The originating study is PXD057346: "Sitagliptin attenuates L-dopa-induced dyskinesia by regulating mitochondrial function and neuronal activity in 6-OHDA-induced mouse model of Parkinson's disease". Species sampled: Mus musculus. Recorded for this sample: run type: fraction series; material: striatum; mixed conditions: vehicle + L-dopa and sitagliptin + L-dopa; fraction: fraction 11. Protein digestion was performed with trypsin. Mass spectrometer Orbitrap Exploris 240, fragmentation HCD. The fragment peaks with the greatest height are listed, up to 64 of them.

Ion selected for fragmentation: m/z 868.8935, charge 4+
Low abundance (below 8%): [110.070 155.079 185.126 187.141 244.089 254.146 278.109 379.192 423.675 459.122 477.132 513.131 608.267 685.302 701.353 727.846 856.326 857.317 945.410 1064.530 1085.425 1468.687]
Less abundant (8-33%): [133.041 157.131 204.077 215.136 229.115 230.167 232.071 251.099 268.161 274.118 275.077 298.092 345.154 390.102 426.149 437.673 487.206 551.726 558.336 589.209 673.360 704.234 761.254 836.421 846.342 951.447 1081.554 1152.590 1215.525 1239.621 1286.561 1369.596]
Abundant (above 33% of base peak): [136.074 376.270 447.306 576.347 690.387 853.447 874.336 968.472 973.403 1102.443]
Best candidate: C(+57.02)HQYDGLVELATIC(+57.02)ALC(+57.02)NDSALDYNEAK(+229.16) - 0.99
Modifications: carbamidomethylation on C1, carbamidomethylation on C14, carbamidomethylation on C17 and a TMT 6/10/11-plex tag on K28; Elemental formula: C144[13C]4H231N38[15N]O51S3; Theoretical neutral mass: 3471.5948 Da; Precursor mass error: -14.4 ppm; Matched intensity: 94%; Cleavages seen: 20 of 27; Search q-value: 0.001; From protein: Sarcoplasmic/endoplasmic reticulum calcium ATPase 2 (Atp2a2, O55143); Protein positions: 404-431
Fragment assignments: 874.336 = b7; 447.306 = y2; 1102.443 = b9; 690.387 = y4; 376.270 = y1; 576.347 = y3; 973.403 = b8; 968.472 = y6; 136.074 = imm Y; 853.447 = y5; 345.154 = internal IC(+57.02)A; 761.254 = b6; 133.041 = a1; 1081.554 = y7; 551.726 = b9^2; 230.167 = intact tag; 298.092 = b2; 426.149 = b3; 232.071 = internal C(+57.02)A; 846.342 = a7; 229.115 = internal VE; 704.234 = b5; 390.102 = internal C(+57.02)ND; 1215.525 = b10; 487.206 = b8^2; 951.447 = y6-NH3; 1369.596 = b12-H2O; 673.360 = y4-NH3; 558.336 = y3-H2O; 204.077 = internal C(+57.02)A-CO; 274.118 = internal IC(+57.02); 1239.621 = y9; 1152.590 = y8; 589.209 = b4; 275.077 = internal C(+57.02)N; 215.136 = internal TI; 836.421 = y5-NH3; 437.673 = b7^2; 1286.561 = b11; 157.131 = internal LA-CO; 187.141 = internal TI-CO; 608.267 = b10^2; 244.089 = internal NE; 856.326 = b7-H2O; 1085.425 = b9-NH3; 185.126 = internal LA; 945.410 = a8; 685.302 = b12-H2O^2; 857.317 = b7-NH3; 1468.687 = y11; 1064.530 = y7-NH3; 477.132 = internal C(+57.02)NDS; 278.109 = internal YN; 110.070 = imm H